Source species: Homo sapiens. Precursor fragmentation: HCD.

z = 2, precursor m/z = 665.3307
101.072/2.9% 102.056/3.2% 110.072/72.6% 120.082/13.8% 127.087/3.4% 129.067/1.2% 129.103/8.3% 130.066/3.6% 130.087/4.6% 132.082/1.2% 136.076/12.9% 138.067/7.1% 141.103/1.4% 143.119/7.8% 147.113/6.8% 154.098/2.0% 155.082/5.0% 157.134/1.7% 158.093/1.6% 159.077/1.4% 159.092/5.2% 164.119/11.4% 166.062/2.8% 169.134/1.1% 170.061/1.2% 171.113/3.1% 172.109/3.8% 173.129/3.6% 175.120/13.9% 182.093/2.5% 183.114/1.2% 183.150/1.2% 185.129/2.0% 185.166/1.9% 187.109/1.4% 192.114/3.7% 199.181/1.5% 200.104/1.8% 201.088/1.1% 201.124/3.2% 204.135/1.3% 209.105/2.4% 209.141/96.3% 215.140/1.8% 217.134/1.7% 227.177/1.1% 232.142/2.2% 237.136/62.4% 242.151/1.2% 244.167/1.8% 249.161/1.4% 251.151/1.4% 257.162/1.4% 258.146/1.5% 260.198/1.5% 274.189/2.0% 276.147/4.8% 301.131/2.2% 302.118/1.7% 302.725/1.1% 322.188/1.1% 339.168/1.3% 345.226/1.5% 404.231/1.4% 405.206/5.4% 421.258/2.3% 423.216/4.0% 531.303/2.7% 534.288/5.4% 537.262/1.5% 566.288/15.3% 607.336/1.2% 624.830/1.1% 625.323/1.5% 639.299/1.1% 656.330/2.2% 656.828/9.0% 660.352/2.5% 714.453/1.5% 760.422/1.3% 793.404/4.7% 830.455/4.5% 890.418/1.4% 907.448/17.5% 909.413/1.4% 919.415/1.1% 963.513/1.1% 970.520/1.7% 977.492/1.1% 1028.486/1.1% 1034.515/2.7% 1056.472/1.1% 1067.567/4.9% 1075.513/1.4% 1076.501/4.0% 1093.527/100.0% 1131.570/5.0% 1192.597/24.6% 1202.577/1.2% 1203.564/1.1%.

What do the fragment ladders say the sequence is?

The precursor ion (m/z 665.3307, charge 2+) has a neutral mass of 1328.647 Da.

From a start of water plus a proton (19.018), the y ions read from the C-terminal end:
y1 175.120: +156.102 = R
y2 274.189: +99.069 = V
y3 421.258: +147.069 = F
y4 607.336: +186.078 = W
y ion 793.404: +186.068 = possibly W, or A + D, or E + G
y ion 907.448: +114.044 = N
y ion 1093.527: +186.079 = W
y ion 1192.597: +99.070 = V
Step from the last y ion to MH+: 137.06 = H

From a start of one proton (1.007), the b ions read from the N-terminal end:
b2 237.136: +236.129 = possibly H + V
b3 423.216: +186.080 = W
b4 537.262: +114.046 = N
b ion 909.413: +372.151 = a gap consistent with W + W
b ion 1056.472: +147.059 = F
From: last b ion; to: whole peptide (MH+ - H2O); difference: 255.17 = possibly R + V

These steps get as far as HVWN<gap 186.068>WFVR, leaving the gaps open.

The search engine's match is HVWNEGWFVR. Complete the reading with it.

The gap of 186.068 is EG, calculated 186.064.
The whole peptide comes to 1328.641 Da, against 1328.647 measured.

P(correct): 99%
Peak labels: 102.056 -> E immonium | 110.072 -> H immonium | 120.082 -> F immonium | 158.093 -> y1-NH3 | 159.092 -> W immonium | 175.120 -> y1 | 209.141 -> a2 | 237.136 -> b2 | 257.162 -> y2-NH3 | 274.189 -> y2 | 301.131 -> internal WN | 404.231 -> y3-NH3 | 405.206 -> b3-H2O | 421.258 -> y3 | 423.216 -> b3 | 537.262 -> b4 | 607.336 -> y4 | 656.330 -> p-H2O^2 | 793.404 -> y6 | 890.418 -> y7-NH3 | 907.448 -> y7 | 909.413 -> b7 | 1028.486 -> a8 | 1056.472 -> b8 | 1075.513 -> y8-H2O | 1076.501 -> y8-NH3 | 1093.527 -> y8 | 1192.597 -> y9